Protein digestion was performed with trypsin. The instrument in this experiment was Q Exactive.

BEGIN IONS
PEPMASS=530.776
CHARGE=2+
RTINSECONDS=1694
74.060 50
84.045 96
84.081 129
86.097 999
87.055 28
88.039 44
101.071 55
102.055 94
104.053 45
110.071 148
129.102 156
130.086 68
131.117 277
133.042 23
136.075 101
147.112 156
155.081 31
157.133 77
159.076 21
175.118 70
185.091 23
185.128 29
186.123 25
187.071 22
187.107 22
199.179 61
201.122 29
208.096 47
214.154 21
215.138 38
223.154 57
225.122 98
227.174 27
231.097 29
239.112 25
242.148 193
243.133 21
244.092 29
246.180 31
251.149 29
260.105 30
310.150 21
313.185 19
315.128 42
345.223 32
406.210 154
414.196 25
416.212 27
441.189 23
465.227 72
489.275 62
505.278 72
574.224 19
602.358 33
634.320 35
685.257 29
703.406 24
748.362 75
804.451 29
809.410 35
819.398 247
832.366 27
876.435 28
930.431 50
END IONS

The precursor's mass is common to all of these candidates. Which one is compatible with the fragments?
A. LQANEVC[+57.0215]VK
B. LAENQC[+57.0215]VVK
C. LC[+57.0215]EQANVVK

It is A, LQANEVC[+57.0215]VK. Matches among the b and y ions: 9 for A, 5 for B and 2 for C.

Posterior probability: 0.99
Fragment ions: 147.112 y1; 246.180 y2; 406.210 y3; 505.278 y4; 634.320 y5; 748.362 y6; 819.398 y7; 242.148 b2; 313.185 b3; 129.102 y1-H2O; 130.086 y1-NH3; 930.431 y8-NH3; 465.227 y8-H2O++; 225.122 b2-NH3; 214.154 a2; 244.092 internal-NE; 260.105 internal-VC[+57.0215]; 315.128 internal-ANE; 414.196 internal-ANEV; 84.045 E-H2O immonium; 84.081 K-NH3 immonium; 86.097 L/I immonium; 87.055 N immonium; 101.071 Q immonium; 102.055 E immonium; 133.042 C(cam) immonium